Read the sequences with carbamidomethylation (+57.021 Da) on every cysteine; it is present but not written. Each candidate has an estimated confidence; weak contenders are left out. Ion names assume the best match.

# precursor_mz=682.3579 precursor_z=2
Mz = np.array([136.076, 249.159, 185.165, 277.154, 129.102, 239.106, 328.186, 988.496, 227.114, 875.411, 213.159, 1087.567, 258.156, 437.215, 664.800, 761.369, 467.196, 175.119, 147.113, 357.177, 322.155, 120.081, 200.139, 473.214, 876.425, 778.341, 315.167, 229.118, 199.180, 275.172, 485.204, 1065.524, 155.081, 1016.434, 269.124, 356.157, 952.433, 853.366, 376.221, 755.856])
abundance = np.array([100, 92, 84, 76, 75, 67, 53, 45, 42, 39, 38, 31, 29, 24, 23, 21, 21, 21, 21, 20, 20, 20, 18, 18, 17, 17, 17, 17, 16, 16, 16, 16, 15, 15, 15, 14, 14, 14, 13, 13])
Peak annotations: 147.113: y1+, 275.172: y2+, 761.369: y6+, 875.411: y7+, 988.496: y8+, 1087.567: y9+, 277.154: b2+, 376.221: b3+, 129.102: y1-H2O+, 249.159: a2+, 357.177: internal LNE, 136.076: imm Y
Candidate: IYVLNEEDLQK
Confidence: firm, 99%
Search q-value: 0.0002 | Protein match: Hepatocyte growth factor receptor (MET, P08581) | Taxon: Homo sapiens | Neutral mass: 1362.701 Da | Specificity: one end was not made by the enzyme

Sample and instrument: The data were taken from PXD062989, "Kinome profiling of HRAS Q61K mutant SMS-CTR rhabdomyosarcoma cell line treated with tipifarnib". Sampled organism(s): Homo sapiens. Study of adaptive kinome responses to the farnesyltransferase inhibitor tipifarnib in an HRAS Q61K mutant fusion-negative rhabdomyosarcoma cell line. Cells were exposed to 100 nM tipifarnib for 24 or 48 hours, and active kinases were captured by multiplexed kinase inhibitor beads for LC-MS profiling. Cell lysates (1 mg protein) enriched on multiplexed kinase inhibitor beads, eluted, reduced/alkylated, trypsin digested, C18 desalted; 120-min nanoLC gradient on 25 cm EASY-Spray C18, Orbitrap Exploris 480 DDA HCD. Sample conditions: strain: SMS-CTR; material: rhabdomyosarcoma cell line; genotype: HRAS Q61K mutant; extract: multiplexed kinase inhibitor bead enrichment. The peptides result from digestion with trypsin. The fragments were produced by HCD.